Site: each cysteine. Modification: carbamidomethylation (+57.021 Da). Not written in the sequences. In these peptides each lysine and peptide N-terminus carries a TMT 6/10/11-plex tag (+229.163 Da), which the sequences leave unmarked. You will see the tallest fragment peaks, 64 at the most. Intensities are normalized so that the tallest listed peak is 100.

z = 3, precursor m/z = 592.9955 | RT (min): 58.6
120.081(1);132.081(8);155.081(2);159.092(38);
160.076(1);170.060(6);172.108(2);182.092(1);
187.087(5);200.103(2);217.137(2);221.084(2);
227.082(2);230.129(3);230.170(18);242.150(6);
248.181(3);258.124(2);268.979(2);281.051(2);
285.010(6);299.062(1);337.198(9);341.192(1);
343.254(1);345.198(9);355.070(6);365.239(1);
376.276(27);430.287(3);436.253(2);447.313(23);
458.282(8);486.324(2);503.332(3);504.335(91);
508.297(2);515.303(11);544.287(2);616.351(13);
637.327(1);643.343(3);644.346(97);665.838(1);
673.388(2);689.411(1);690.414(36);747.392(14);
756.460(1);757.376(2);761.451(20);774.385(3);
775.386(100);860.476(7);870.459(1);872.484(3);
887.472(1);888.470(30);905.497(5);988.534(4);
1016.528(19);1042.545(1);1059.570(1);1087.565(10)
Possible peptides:
1. DLGEMLQAWGAK (very strong, 99%)
Chemical formula: C74[13C]8H131N17[15N]2O22S; Calculated mass: 1775.9646 Da; Intensity explained: 88%; Backbone bonds with an ion: 11 of 11; Source protein: Coiled-coil domain-containing protein 22 (Ccdc22, P86182); Position in protein: 271-282; Order not shown by the fragments: none
Identified fragments: [(775.39, "b(5)"), (644.35, "b(4)"), (504.34, "y(3)"), (159.09, "imm W"), (690.41, "y(4)"), (888.47, "b(6)"), (376.28, "y(1)"), (447.31, "y(2)"), (761.45, "y(5)"), (1016.53, "b(7)"), (230.17, "cleaved tag"), (747.39, "a(5)"), (616.35, "a(4)"), (515.30, "b(3)"), (1087.57, "b(8)"), (337.20, "y(4)-NH3²⁺"), (345.20, "b(1)"), (458.28, "b(2)"), (860.48, "a(6)"), (242.15, "internal LQ"), (988.53, "a(7)"), (872.48, "y(6)-NH3"), (430.29, "a(2)"), (230.13, "internal AW-CO"), (757.38, "b(5)-H2O"), (258.12, "internal AW"), (486.32, "y(3)-H2O"), (200.10, "internal QA"), (172.11, "internal QA-CO"), (673.39, "y(4)-NH3"), (1059.57, "a(8)"), (870.46, "b(6)-H2O")]

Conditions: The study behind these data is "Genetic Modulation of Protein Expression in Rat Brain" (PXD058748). The biological material was derived from Rattus norvegicus. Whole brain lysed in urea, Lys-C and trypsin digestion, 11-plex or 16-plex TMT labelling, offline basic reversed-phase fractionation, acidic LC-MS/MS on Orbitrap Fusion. Recorded for this sample: material: whole brain. The peptides come from proteins digested with trypsin. Mass spectrometer: Orbitrap Fusion. Fragmentation method: HCD.